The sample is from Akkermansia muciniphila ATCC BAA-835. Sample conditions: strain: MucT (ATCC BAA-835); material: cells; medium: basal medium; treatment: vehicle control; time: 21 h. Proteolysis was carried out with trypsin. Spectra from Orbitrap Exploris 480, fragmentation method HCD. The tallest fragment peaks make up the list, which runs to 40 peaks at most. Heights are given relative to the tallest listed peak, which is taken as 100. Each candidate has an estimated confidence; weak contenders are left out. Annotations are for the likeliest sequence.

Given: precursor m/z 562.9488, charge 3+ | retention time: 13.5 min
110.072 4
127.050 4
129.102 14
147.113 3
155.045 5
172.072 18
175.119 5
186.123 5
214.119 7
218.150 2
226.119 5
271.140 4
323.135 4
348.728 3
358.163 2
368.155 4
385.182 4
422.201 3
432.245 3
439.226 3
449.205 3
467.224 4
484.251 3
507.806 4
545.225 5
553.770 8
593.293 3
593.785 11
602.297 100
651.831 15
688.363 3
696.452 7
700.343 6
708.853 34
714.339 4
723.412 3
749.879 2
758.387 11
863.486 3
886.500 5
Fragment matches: 175.119 y1 | 553.770 y9^2 | 602.297 y10^2 | 651.831 y11^2 | 708.853 y12^2 | 758.387 y13^2 | 172.072 b2 | 271.140 b3 | 385.182 b4 | 484.251 b5 | 593.293 y10-18^2 | 593.785 y10-17^2 | 700.343 y12-17^2 | 749.879 y13-17^2 | 155.045 b2-17 | 368.155 b4-17 | 467.224 b5-17 | 186.123 internal NV-28 | 214.119 internal NV
Peptide call: GNVNVPGQESPYRNR
Reliability: 90%
Formula: C70H111N25O24 | Monoisotopic mass: 1685.8234 Da | Precursor mass error: +0.7 ppm | From protein: Glutamine--tRNA ligase (glnS, B2UNE7) | Protein's organism: Akkermansia muciniphila | Neutral mass: 1685.825 Da | Order not shown by the fragments: G1-N2, G7-N14